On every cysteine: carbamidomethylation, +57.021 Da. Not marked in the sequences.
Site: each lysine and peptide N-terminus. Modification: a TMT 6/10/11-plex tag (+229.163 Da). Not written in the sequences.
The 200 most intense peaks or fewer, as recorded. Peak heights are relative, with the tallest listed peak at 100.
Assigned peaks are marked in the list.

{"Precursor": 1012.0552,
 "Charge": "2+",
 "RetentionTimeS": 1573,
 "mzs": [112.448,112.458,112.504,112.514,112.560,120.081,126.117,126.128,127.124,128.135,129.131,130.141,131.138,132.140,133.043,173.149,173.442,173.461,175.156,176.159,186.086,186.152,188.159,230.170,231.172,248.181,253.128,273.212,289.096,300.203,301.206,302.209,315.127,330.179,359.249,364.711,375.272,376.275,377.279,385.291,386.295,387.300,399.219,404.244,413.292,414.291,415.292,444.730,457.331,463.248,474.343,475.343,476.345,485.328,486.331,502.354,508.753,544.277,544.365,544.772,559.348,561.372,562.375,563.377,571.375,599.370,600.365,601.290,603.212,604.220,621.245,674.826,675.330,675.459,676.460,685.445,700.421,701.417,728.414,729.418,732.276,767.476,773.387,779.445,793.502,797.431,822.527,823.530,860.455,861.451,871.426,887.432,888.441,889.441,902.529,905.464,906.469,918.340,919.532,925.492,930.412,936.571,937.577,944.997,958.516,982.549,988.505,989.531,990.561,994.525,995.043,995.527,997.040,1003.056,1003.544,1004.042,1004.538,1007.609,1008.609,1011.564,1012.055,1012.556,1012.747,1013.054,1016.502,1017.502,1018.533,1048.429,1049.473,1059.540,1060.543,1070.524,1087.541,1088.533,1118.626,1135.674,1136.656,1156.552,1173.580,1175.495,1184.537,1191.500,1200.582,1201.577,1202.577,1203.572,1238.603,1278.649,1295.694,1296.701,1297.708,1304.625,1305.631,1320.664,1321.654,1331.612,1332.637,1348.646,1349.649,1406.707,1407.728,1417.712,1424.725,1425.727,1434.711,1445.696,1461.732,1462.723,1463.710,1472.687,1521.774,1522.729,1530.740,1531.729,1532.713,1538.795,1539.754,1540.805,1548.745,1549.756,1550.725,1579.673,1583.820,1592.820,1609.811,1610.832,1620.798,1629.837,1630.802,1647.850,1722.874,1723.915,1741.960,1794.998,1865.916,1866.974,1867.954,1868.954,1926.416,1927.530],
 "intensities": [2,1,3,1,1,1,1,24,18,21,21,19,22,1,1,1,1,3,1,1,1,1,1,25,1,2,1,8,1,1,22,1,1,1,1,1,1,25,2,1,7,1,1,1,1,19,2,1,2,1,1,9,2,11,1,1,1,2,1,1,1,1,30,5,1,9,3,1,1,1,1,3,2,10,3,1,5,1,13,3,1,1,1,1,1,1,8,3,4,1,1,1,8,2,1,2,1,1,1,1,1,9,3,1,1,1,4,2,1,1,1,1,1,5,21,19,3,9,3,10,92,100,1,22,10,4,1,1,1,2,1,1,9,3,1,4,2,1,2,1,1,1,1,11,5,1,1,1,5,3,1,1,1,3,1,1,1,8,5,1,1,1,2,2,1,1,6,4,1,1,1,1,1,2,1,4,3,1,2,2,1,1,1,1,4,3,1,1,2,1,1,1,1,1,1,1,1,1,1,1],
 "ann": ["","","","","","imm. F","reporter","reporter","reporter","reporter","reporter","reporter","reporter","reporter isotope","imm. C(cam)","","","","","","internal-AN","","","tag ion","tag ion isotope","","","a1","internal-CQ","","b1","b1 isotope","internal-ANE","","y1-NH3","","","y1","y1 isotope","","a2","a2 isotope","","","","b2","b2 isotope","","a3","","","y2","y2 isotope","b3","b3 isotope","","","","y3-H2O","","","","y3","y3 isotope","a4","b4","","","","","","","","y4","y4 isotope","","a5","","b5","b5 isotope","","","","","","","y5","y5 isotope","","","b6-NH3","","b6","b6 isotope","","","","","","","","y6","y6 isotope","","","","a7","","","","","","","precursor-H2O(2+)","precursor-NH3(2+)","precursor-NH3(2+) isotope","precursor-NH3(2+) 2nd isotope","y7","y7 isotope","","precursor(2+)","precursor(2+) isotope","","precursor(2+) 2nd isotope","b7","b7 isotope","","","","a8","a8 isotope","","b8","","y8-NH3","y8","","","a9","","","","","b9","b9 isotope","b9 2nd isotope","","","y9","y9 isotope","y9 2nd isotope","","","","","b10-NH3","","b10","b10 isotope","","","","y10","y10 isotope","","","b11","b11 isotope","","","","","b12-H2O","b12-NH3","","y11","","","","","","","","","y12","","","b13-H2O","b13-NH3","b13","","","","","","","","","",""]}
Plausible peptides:
1) AIANECQANFISVK (confidence 99%)
Molecular formula: C83[13C]8H149N21[15N]2O26S
Calculated monoisotopic mass: 2022.0974 Da
Error: -0.8 ppm
Share of listed intensity explained: 85%
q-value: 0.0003
Residues the ladder does not order: none

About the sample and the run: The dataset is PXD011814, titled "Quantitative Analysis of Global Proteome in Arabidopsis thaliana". This sample is of Arabidopsis thaliana origin. Experimental condition: material: seedling. Digestion was done with trypsin. The instrument was Q Exactive, and the fragmentation method was HCD.